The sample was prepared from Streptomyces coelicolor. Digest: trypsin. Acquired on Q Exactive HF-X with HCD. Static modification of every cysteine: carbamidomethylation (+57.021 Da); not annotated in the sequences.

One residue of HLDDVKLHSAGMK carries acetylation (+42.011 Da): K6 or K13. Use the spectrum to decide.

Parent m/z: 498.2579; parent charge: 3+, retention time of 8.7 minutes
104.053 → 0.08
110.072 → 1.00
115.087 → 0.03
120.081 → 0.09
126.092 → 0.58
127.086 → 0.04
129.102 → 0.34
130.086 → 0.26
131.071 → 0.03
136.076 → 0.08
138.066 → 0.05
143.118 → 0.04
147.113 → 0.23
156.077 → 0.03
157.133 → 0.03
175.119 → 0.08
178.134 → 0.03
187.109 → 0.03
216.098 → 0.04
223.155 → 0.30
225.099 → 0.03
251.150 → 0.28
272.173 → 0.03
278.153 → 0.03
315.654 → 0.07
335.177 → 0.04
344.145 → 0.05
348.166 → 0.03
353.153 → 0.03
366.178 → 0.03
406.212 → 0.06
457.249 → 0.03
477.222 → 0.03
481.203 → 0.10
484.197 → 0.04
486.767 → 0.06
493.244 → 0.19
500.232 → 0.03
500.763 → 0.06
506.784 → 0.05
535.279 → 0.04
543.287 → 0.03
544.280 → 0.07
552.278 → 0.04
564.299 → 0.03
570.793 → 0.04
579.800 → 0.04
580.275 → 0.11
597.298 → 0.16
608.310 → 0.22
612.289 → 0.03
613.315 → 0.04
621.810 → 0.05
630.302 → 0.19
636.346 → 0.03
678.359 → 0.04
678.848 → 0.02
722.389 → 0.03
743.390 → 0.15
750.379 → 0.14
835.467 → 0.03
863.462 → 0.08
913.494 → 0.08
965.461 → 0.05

Modification site K6, peptide HLDDVK(ac)LHSAGMK. The observation of y(1) at 147.113, b(11)^2 at 608.310 and y(6) at 630.302 is consistent with K6 and inconsistent with K13.

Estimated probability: 99%
Peak identities: 104.053 [Imm-M]; 110.072 [Imm-H]; 126.092 [Imm-K(ac)-NH3]; 129.102 [y(1)-H2O]; 130.086 [y(1)-NH3]; 143.118 [Imm-K(ac)]; 147.113 [y(1)]; 216.098 [int SAG]; 223.155 [a(2)]; 225.099 [int HS]; 251.150 [b(2)]; 278.153 [y(2)]; 315.654 [y(6)^2]; 335.177 [y(3)]; 344.145 [int LDD]; 348.166 [b(3)-H2O]; 366.178 [b(3)]; 406.212 [y(4)]; 457.249 [y(8)^2]; 481.203 [b(4)]; 493.244 [y(5)]; 500.232 [int DDVK(ac)]; 500.763 [b(8)^2]; 506.784 [y(9)^2]; 535.279 [b(9)-H2O^2]; 544.280 [b(9)^2]; 552.278 [a(5)]; 564.299 [y(10)^2]; 570.793 [b(10)-H2O^2]; 579.800 [b(10)^2]; 580.275 [b(5)]; 608.310 [b(11)^2]; 612.289 [y(6)-H2O]; 621.810 [y(11)^2]; 630.302 [y(6)]; 678.359 [y(12)^2]; 743.390 [y(7)]; 750.379 [b(6)]; 835.467 [a(7)]; 863.462 [b(7)]; 913.494 [y(8)]